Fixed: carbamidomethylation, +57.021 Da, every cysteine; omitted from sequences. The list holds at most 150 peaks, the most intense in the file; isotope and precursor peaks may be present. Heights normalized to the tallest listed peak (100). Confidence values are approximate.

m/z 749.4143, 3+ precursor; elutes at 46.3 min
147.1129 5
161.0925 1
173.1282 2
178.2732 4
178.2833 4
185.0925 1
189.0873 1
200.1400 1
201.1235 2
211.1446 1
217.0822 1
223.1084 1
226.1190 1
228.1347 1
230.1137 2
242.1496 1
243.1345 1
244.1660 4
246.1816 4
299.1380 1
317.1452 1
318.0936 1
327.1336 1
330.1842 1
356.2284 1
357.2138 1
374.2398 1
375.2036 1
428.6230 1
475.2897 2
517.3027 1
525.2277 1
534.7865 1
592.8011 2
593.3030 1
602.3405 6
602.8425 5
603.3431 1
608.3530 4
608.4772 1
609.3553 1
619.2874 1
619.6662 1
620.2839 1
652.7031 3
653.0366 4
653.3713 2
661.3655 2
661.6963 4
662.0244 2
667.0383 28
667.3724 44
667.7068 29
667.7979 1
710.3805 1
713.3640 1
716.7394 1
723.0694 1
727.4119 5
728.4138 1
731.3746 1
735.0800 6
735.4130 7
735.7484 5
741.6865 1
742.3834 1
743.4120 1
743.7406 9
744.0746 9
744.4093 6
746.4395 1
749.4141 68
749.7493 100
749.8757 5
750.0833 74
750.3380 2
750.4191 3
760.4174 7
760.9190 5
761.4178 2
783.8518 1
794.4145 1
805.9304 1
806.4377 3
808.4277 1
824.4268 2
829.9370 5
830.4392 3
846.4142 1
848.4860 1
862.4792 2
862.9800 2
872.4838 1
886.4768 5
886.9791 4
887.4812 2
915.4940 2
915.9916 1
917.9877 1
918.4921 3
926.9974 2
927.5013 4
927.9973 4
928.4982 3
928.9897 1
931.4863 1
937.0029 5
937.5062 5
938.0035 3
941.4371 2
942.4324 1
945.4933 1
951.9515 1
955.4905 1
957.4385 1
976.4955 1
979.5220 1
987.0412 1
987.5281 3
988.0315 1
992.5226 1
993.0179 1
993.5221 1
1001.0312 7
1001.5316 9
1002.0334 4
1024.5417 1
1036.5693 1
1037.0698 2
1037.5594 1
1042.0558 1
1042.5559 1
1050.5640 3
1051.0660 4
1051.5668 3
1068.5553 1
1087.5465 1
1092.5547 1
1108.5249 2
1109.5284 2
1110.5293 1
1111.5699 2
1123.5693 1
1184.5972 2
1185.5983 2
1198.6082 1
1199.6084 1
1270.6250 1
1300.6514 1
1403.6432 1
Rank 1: [Carbamyl]-RIVSLDSANTRLMSALTQVK
Confidence in the match: 0.30
Competing matches: none of these - 0.70
Measured neutral mass: 2245.221 Da
Assigned peaks: y(1) = 147.1129; y(2) = 246.1816; y(3)-H2O = 356.2284; y(3)-NH3 = 357.2138; y(3) = 374.2398; y(4) = 475.2897; b(6)-NH3 = 710.3805; b(6) = 727.4119; b(6) isotope = 728.4138; b(13)-NH3^2+ = 742.3834; prec-H2O^3+ = 743.4120; prec-NH3^3+ = 743.7406; prec-NH3^3+ isotope = 744.0746; prec-NH3^3+ 2nd isotope = 744.4093; y(7) = 746.4395; prec^3+ = 749.4141; prec^3+ isotope = 749.7493; prec^3+ 2nd isotope = 750.0833; prec^3+ 3rd isotope = 750.4191; y(14)^2+ = 760.4174; y(14)^2+ isotope = 760.9190; y(14)^2+ 2nd isotope = 761.4178; b(14)^2+ = 794.4145; b(15)^2+ = 829.9370; b(15)^2+ isotope = 830.4392; b(16)^2+ = 886.4768; b(16)^2+ isotope = 886.9791; b(16)^2+ 2nd isotope = 887.4812; y(17)^2+ = 917.9877; b(17)^2+ = 937.0029; b(17)^2+ isotope = 937.5062; b(17)^2+ 2nd isotope = 938.0035; b(18)-NH3^2+ = 992.5226; b(18)-NH3^2+ isotope = 993.0179; b(18)-NH3^2+ 2nd isotope = 993.5221; b(18)^2+ = 1001.0312; b(18)^2+ isotope = 1001.5316; b(18)^2+ 2nd isotope = 1002.0334; b(19)-NH3^2+ = 1042.0558; b(19)-NH3^2+ isotope = 1042.5559; b(19)^2+ = 1050.5640; b(19)^2+ isotope = 1051.0660; b(19)^2+ 2nd isotope = 1051.5668

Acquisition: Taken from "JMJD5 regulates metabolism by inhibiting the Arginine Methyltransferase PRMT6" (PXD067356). Organisms in this study: Homo sapiens and Mus musculus. Digestion protease: trypsin. Instrument: Orbitrap Fusion Lumos; fragmentation: HCD.